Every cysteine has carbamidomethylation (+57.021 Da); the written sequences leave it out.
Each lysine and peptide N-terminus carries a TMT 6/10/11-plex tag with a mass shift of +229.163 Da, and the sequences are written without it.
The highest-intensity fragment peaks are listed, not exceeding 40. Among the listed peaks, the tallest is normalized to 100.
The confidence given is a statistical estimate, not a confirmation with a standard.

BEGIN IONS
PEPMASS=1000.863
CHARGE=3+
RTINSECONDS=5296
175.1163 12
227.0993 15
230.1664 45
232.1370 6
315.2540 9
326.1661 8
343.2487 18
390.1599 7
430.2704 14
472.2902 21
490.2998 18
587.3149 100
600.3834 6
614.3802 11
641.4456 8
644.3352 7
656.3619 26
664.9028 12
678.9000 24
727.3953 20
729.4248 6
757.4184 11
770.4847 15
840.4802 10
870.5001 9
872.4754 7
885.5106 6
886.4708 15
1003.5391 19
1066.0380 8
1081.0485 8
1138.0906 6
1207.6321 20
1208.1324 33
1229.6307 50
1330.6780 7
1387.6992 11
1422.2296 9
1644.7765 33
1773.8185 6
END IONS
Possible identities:
  LEN[Deamidated]GLIKEPCGTPEYLAPEVVGR, probability 0.99
Monoisotopic mass: 2999.6044 Da
Explained intensity: 89%
Bond coverage: 18 of 22
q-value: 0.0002
Taxon: Mus musculus
Measured neutral mass: 2999.567 Da
Order not fixed by the main ion series: P9-C10, P13-E14, P18-E19
Fragment ions:
| m/z | ion |
|---|---|
| 587.3149 | b3 |
| 1229.6307 | y11 |
| 230.1664 | tag ion |
| 1644.7765 | y15 |
| 1208.1324 | y20²⁺ iso1 |
| 656.3619 | y6 |
| 678.9000 | b8²⁺ |
| 472.2902 | b2 |
| 1207.6321 | y20²⁺ |
| 727.3953 | y7 |
| 1003.5391 | y9 |
| 343.2487 | b1 |
| 227.0993 | int. EP |
| 886.4708 | b12²⁺ |
| 430.2704 | y4 |
| 175.1163 | y1 |
| 614.3802 | b7²⁺ |
| 757.4184 | b5 |
| 1387.6992 | y13 |
| 840.4802 | y8 |
| 315.2540 | a1 |
| 870.5001 | b6 |
| 1081.0485 | b15²⁺ |
| 326.1661 | int. PEV |
| 1066.0380 | y17²⁺ |
| 641.4456 | int. GLIK |
| 644.3352 | b4 |
| 390.1599 | int. PEY |
| 1330.6780 | y12 |
| 600.3834 | int. IKE |
| 232.1370 | y2 |
| 1773.8185 | y16 |
| 729.4248 | a5 |

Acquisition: Sample: Mus musculus. Sample conditions: run type: fraction series; material: striatum; mixed conditions: vehicle + L-dopa and sitagliptin + L-dopa; fraction: fraction 05. Peptides were generated by digestion with trypsin. Instrument and fragmentation method: Orbitrap Exploris 240, HCD.